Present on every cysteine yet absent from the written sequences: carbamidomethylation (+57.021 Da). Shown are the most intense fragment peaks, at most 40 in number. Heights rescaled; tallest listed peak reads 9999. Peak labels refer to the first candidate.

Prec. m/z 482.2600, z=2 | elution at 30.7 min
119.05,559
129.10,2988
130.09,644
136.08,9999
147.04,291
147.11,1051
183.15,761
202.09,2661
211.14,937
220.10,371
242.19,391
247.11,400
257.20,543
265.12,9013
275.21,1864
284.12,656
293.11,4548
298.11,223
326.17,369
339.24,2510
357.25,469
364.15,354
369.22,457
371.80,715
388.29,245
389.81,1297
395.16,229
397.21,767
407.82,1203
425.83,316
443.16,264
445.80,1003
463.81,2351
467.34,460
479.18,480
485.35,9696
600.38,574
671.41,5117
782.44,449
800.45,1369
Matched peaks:
147.11 y1
275.21 y2
388.29 y3
485.35 y4
600.38 y5
671.41 y6
800.45 y7
293.11 b2
364.15 b3
479.18 b4
129.10 y1-H2O
130.09 y1-NH3
257.20 y2-H2O
467.34 y4-H2O
782.44 y7-H2O
265.12 a2
183.15 internal-PL-CO
211.14 internal-PL
242.19 internal-LK
284.12 internal-ADP
326.17 internal-DPL
339.24 internal-PLK
397.21 internal-ADPL
136.08 imm Y
Proposed peptide: YEADPLKK
Assignment confidence: confident
Not ruled out: none close
Formula: C44H70N10O14
Calculated monoisotopic mass: 962.5073 Da
Share of listed intensity explained: 81%
Cleavages seen: 7 of 7
Taxon: Homo sapiens
Measured neutral mass: 962.505 Da
Residues whose order the peaks leave open: none

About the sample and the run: The material is from Homo sapiens. The fragmentation method was HCD.